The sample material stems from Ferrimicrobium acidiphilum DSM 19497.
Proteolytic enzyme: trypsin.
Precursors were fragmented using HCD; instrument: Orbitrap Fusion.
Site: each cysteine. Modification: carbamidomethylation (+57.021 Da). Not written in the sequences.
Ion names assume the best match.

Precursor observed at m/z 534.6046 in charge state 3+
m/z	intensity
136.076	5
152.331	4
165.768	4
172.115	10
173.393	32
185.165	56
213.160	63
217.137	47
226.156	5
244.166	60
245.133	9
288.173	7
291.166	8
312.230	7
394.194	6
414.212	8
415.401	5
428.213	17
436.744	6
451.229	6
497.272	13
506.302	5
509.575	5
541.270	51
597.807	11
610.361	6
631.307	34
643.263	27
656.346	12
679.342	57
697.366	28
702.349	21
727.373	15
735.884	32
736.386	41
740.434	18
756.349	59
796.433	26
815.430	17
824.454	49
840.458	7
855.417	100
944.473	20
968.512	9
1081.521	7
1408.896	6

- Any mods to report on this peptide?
  The answer is no.

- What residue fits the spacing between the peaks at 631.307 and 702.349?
  The residue mass of alanine (A) is 71.037, which matches the gap of 71.042.

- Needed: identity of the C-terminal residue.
  That is lysine (K).

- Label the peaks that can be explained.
  679.34 is y(12) 2+ | 541.27 is y(10) 2+ | 217.14 is a(2) | 736.39 is y(13) 2+ iso1 | 631.31 is y(6) | 735.88 is y(13) 2+ | 702.35 is y(7) | 944.47 is y(9) | 815.43 is y(8) | 727.37 is y(13)-NH3 2+ | 597.81 is y(11) 2+ | 245.13 is b(2) | 291.17 is y(3) | 414.21 is YLH internal | 1081.52 is y(10) | 394.19 is b(6) 2+ | 451.23 is HELA internal | 136.08 is immonium Y

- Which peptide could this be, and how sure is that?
  MIYLHELAPNEGSK
Confidence: 99%

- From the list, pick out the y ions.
  y3, y6, y7, y8, y9, y10, y11, y12 and y13.

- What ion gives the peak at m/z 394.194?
  At m/z 394.194 the ion is b(6) 2+, which denotes the first 6 residues (MIYLHE), charge 2+.